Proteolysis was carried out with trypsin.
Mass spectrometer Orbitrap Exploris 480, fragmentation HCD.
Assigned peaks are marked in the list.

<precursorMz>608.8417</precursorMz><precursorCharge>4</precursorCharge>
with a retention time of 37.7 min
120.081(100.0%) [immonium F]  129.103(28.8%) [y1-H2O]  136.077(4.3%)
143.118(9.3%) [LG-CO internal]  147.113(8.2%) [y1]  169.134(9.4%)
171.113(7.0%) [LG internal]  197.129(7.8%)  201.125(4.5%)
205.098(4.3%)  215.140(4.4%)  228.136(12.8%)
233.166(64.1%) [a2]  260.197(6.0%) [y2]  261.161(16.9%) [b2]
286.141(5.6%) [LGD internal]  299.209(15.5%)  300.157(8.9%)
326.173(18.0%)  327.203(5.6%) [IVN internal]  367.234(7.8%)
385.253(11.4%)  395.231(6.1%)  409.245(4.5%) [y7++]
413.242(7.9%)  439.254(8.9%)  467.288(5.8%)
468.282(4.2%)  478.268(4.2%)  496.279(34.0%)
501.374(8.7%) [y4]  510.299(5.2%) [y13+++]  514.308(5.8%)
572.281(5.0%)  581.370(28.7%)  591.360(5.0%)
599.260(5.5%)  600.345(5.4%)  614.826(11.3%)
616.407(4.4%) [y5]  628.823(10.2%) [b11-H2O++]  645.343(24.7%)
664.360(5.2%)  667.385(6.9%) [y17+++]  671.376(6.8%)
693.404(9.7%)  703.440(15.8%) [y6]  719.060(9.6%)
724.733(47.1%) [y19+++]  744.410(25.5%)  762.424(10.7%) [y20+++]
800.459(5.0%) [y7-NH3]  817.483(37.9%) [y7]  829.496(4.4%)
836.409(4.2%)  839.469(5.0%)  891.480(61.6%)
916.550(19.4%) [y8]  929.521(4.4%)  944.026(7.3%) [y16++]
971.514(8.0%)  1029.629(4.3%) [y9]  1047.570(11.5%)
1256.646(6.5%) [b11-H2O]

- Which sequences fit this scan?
    FLGDIDDKKLEEIVNSDLKIK (0.99)